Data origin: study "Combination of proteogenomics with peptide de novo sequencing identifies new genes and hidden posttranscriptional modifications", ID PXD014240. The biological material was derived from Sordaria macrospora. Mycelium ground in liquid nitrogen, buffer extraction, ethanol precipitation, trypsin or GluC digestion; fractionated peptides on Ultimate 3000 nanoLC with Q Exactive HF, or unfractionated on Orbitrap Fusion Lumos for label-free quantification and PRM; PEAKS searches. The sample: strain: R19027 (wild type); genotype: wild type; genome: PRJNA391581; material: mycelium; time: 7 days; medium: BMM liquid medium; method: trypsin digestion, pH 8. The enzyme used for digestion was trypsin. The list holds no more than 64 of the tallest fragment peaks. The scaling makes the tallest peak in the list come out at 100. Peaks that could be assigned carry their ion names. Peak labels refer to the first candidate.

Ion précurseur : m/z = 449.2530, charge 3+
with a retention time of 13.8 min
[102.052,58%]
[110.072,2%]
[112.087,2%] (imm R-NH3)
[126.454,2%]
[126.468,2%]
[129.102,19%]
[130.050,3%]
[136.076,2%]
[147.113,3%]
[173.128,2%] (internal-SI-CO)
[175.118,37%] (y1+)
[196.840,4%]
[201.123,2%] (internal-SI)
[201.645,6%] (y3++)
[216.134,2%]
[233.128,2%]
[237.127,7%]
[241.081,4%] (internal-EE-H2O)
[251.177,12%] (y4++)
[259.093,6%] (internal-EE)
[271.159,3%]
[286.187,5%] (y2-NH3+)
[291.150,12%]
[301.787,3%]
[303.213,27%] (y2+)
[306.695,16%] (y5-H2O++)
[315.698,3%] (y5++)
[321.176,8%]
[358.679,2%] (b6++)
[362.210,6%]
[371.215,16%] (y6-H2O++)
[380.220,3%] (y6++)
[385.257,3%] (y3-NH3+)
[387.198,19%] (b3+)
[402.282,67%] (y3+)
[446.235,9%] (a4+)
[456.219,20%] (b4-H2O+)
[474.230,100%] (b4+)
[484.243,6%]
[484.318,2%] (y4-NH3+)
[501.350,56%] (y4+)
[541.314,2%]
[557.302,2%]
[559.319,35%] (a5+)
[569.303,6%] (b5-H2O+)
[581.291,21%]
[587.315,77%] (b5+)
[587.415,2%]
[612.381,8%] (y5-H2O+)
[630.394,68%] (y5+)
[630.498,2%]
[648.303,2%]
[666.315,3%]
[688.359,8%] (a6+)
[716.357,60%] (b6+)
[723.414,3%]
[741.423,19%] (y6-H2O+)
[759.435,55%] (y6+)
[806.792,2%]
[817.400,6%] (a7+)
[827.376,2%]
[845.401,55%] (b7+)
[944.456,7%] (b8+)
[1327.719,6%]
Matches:
  RTESIEEVVKR (confidence 99%)
Formula: C56H100N18O20
Monoisotopic mass: 1344.7361 Da
Mass error: +0.8 ppm
Cleavages seen: 8 of 10
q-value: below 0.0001
Source protein: Transcription elongation factor (SMACR_05797, A0A8S8ZIT1)
Precursor neutral mass: 1344.737 Da
Order taken from the database: R1-E3